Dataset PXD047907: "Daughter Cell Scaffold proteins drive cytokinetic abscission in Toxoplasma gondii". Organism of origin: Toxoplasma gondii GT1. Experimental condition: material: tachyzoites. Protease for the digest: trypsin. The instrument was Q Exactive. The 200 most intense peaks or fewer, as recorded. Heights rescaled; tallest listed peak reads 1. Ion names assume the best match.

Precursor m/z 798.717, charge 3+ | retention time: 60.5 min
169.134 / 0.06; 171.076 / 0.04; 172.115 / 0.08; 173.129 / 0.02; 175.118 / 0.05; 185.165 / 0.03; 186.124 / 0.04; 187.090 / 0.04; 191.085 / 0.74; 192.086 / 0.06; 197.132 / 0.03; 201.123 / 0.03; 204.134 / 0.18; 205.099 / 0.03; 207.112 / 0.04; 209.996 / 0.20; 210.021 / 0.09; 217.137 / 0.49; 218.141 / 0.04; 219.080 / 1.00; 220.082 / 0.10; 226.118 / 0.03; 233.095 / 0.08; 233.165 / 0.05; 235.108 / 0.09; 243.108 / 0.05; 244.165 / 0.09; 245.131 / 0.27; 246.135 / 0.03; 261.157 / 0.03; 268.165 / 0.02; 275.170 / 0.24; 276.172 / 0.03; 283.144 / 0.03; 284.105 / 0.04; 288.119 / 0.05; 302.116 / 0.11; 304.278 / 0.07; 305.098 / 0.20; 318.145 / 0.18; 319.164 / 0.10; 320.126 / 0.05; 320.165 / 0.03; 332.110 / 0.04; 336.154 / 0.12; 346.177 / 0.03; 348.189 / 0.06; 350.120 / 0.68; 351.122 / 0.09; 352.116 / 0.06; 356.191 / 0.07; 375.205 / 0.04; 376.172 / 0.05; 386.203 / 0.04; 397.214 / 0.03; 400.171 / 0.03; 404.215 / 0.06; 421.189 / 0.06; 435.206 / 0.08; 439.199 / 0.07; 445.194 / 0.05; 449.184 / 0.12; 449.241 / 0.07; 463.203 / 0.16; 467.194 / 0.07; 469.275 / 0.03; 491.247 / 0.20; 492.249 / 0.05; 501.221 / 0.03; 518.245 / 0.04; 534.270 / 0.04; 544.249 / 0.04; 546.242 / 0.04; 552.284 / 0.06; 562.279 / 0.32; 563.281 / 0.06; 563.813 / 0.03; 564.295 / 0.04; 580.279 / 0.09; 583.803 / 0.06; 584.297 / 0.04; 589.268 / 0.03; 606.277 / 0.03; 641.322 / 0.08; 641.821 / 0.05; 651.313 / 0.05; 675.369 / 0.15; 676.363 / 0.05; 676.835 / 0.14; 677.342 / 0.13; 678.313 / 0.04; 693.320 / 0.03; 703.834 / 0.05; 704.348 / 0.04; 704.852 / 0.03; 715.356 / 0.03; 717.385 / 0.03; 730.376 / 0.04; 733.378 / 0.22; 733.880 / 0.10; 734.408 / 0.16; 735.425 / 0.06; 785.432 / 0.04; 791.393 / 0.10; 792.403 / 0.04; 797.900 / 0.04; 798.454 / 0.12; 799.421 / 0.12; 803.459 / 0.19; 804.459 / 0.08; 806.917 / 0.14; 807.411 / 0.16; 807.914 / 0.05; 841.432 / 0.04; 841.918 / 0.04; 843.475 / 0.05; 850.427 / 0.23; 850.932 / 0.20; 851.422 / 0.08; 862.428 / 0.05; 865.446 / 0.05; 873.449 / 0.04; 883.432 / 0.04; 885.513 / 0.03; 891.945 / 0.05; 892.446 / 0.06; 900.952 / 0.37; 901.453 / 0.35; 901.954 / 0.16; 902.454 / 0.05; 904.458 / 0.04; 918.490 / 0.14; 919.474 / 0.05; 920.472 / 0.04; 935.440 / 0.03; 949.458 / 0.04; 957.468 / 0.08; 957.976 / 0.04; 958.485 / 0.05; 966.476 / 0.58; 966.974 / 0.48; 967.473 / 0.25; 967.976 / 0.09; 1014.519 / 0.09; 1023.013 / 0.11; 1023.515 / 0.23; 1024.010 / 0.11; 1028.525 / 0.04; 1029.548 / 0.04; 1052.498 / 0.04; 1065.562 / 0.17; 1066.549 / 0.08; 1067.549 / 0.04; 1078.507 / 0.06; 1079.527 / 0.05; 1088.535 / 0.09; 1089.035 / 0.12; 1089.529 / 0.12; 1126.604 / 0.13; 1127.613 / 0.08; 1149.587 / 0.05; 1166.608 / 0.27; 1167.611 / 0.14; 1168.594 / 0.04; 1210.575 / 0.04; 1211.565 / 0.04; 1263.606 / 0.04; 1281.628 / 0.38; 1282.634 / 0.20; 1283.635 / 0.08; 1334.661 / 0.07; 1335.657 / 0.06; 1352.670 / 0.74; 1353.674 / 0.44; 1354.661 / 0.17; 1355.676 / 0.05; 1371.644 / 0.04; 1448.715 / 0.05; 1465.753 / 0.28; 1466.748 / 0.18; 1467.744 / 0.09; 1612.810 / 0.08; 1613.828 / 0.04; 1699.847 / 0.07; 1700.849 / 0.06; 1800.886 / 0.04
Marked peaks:
y2 +GK 204.134
y3 +A 275.170
y4 +E 404.215
y5 +S 491.247
y6 +A 562.279
y7 +I 675.369
y8 +K 803.459
y9 +D 918.490
y10 +F 1065.562
y11 +T 1166.608
y11²⁺ 583.803
y12 +D 1281.628
y12²⁺ 641.322
y13 +A 1352.670
y13²⁺ 676.835
y14 +I 1465.753
y14²⁺ 733.378
y15 +F 1612.810
y15²⁺ 806.917
y16 +S 1699.847
y16²⁺ 850.427
y17 +T 1800.886
y17²⁺ 900.952
y18²⁺ +M 966.476
y19²⁺ +I 1023.013
y20²⁺ +M 1088.535
b2 +SM 219.080
b3 +M 350.120
b4 +I 463.203
y2-H2O 186.124
y4-H2O 386.203
y11-NH3 1149.587
y12-H2O 1263.606
y13-H2O 1334.661
y14-NH3 1448.715
y16-H2O²⁺ 841.432
y16-NH3²⁺ 841.918
y17-H2O²⁺ 891.945
y17-NH3²⁺ 892.446
y18-H2O²⁺ 957.468
y19-NH3²⁺ 1014.519
y20-H2O²⁺ 1079.527
b3-H2O 332.110
b4-H2O 445.194
a2 191.085
a4 435.206
MT-CO internal 205.099
SF-CO internal 207.112
MI-CO internal 217.137
MT internal 233.095
FI-CO internal 233.165
SF internal 235.108
MI internal 245.131
FI internal 261.157
ADT internal 288.119
MTS-H2O internal 302.116
TSF-H2O internal 318.145
MTS internal 320.126
TSF internal 336.154
IMT internal 346.177
SFI internal 348.189
MMI internal 376.172
TSFI internal 449.241
MTSF internal 467.194
a2 13C 192.086
MI-CO internal 13C 218.141
b2 13C 220.082
MI internal 13C 246.135
y3 13C 276.172
b3 13C 351.122
y5 13C 492.249
y6 13C 563.281
y12²⁺ 13C 641.821
y13²⁺ 13C 677.342
y14²⁺ 13C 733.880
y8 13C 804.459
y15²⁺ 13C 807.411
y15²⁺ 13C2 807.914
y16²⁺ 13C 850.932
y17²⁺ 13C 901.453
y17²⁺ 13C2 901.954
y17²⁺ 13C3 902.454
y18-H2O²⁺ 13C 957.976
y18-H2O²⁺ 13C2 958.485
y18²⁺ 13C 966.974
y18²⁺ 13C2 967.473
y18²⁺ 13C3 967.976
y19²⁺ 13C 1023.515
y19²⁺ 13C2 1024.010
y20²⁺ 13C 1089.035
y20²⁺ 13C2 1089.529
y11 13C 1167.611
y12 13C 1282.634
y12 13C2 1283.635
y13-H2O 13C 1335.657
y13 13C 1353.674
y14 13C 1466.748
y14 13C2 1467.744
y16 13C 1700.849
Leading candidate: SMMIMTSFIADTFDKIASEAGK, firm, 99%
PTMs: none
Calculated monoisotopic mass: 2393.1317 Da
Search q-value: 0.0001
Protein: Histone H2B (TGGT1_305160, A0A125YHE1)
Order taken from the database: S1-M2, G21-K22